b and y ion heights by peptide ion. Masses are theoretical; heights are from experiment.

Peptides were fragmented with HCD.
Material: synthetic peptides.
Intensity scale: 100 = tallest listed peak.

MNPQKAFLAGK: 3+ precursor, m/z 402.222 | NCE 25
```text
- 147.11  4 [y1]
- 204.13  9 [y2]
- 246.09  17 [b2]
- 275.17  10 [y3]
- 388.26  7 [y4]
- 431.76  3 [y8^2]
- 480.29  100 [y9^2]
- 535.32  6 [y5]
- 537.31  16 [y10^2]
- 606.36  11 [y6]
- 734.46  14 [y7]
- 862.51  4 [y8]
```

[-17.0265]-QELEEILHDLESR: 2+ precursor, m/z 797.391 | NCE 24
```text
- 175.12  6 [y1]
- 262.15  54 [y2]
- 354.17  18 [b3]
- 378.69  4 [y6^2]
- 391.19  13 [y3]
- 435.23  6 [y7^2]
- 483.21  32 [b4]
- 491.77  18 [y8^2]
- 504.28  27 [y4]
- 556.29  24 [y9^2]
- 612.25  64 [b5]
- 619.30  45 [y5]
- 620.81  20 [y10^2]
- 677.35  18 [y11^2]
- 725.34  43 [b6]
- 756.36  95 [y6]
- 838.42  12 [b7]
- 869.45  100 [y7]
- 975.48  21 [b8]
- 982.53  28 [y8]
- 1090.51  18 [b9]
- 1111.57  13 [y9]
- 1203.59  8 [b10]
- 1240.62  4 [y10]
- 1332.63  28 [b11]
```

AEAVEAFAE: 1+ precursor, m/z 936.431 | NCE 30
```text
- 201.09  64 [b2]
- 219.10  11 [y2]
- 272.12  100 [b3]
- 366.17  10 [y3]
- 371.19  53 [b4]
- 437.20  6 [y4]
- 500.24  34 [b5]
- 571.27  38 [b6]
- 718.34  16 [b7]
```

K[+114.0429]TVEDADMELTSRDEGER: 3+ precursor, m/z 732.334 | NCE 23
```text
- 175.12  3 [y1]
- 344.19  18 [b2]
- 361.18  2 [y3]
- 443.26  13 [b3]
- 490.23  8 [y4]
- 531.76  4 [y9^2]
- 572.30  4 [b4]
- 661.80  16 [y11^2]
- 687.33  5 [b5]
- 719.32  4 [y12^2]
- 754.84  16 [y13^2]
- 758.37  2 [b6]
- 812.35  22 [y14^2]
- 853.39  10 [b14^2]
- 873.39  5 [b7]
- 876.87  49 [y15^2]
- 917.91  4 [b15^2]
- 926.40  100 [y16^2]
- 976.93  34 [y17^2]
- 1010.94  4 [b17^2]
```

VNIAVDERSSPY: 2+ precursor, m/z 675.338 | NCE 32
```text
- 182.08  14 [y1]
- 214.12  9 [b2]
- 279.13  100 [y2]
- 327.20  44 [b3]
- 366.17  5 [y3]
- 398.24  26 [b4]
- 449.24  1 [b8^2]
- 476.72  1 [y8^2]
- 497.31  2 [b5]
- 512.24  1 [y9^2]
- 584.80  2 [b11^2]
- 609.30  10 [y5]
- 738.34  72 [y6]
- 853.37  93 [y7]
- 897.48  2 [b8]
- 952.44  72 [y8]
- 984.51  3 [b9]
- 1023.47  43 [y9]
- 1071.54  28 [b10]
```

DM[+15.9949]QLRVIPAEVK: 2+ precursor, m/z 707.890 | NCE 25
```text
- 147.11  39 [y1]
- 246.18  84 [y2]
- 375.22  4 [y3]
- 380.19  4 [b6^2]
- 485.26  3 [b8^2]
- 520.78  3 [b9^2]
- 543.31  68 [y5]
- 585.30  18 [b10^2]
- 634.84  3 [b11^2]
- 650.38  71 [y11^2]
- 872.47  85 [b7]
- 1040.56  9 [b9]
- 1169.60  100 [b10]
- 1268.67  44 [b11]
```

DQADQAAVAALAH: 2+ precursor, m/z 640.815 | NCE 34
```text
- 156.08  52 [y1]
- 227.11  28 [y2]
- 244.09  100 [b2]
- 315.13  36 [b3]
- 340.20  15 [y3]
- 411.24  21 [y4]
- 482.27  29 [y5]
- 581.34  15 [y6]
- 629.25  7 [b6]
- 652.38  22 [y7]
- 723.41  19 [y8]
- 851.47  7 [y9]
- 966.50  15 [y10]
- 1037.54  17 [y11]
```

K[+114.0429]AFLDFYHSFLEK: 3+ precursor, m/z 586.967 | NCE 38
```text
- 147.11  79 [y1]
- 276.16  42 [y2]
- 314.18  29 [b2]
- 380.70  39 [y6^2]
- 389.24  28 [y3]
- 461.25  32 [b3]
- 462.23  15 [y7^2]
- 535.77  20 [y8^2]
- 536.31  30 [y4]
- 568.78  13 [b8^2]
- 574.33  8 [b4]
- 593.28  31 [y9^2]
- 612.30  10 [b9^2]
- 623.34  95 [y5]
- 649.82  33 [y10^2]
- 685.83  6 [b10^2]
- 689.36  22 [b5]
- 723.36  43 [y11^2]
- 742.37  19 [b11^2]
- 758.88  18 [y12^2]
- 760.40  100 [y6]
- 836.43  14 [b6]
- 923.46  49 [y7]
- 999.49  11 [b7]
- 1070.53  27 [y8]
- 1185.56  56 [y9]
- 1298.64  18 [y10]
- 1370.65  5 [b10]
- 1445.71  4 [y11]
```

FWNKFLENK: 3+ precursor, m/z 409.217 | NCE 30
```text
- 147.11  82 [y1]
- 261.16  87 [y2]
- 334.15  47 [b2]
- 390.20  62 [y3]
- 503.28  60 [y4]
- 576.29  22 [b4]
- 650.35  100 [y5]
- 778.45  18 [y6]
- 836.45  25 [b6]
```

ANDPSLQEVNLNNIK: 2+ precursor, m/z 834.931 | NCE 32
```text
- 147.11  14 [y1]
- 186.09  29 [b2]
- 260.20  14 [y2]
- 301.11  47 [b3]
- 374.24  20 [y3]
- 398.17  5 [b4]
- 485.20  9 [b5]
- 488.28  42 [y4]
- 536.29  3 [y9^2]
- 592.84  3 [y10^2]
- 598.28  20 [b6]
- 601.37  31 [y5]
- 684.88  89 [y12^2]
- 715.41  75 [y6]
- 742.39  5 [y13^2]
- 799.41  3 [y14^2]
- 814.48  63 [y7]
- 855.38  6 [b8]
- 943.52  94 [y8]
- 954.45  4 [b9]
- 1071.58  100 [y9]
- 1181.58  3 [b11]
- 1184.66  42 [y10]
- 1271.70  41 [y11]
- 1368.75  45 [y12]
- 1483.78  7 [y13]
```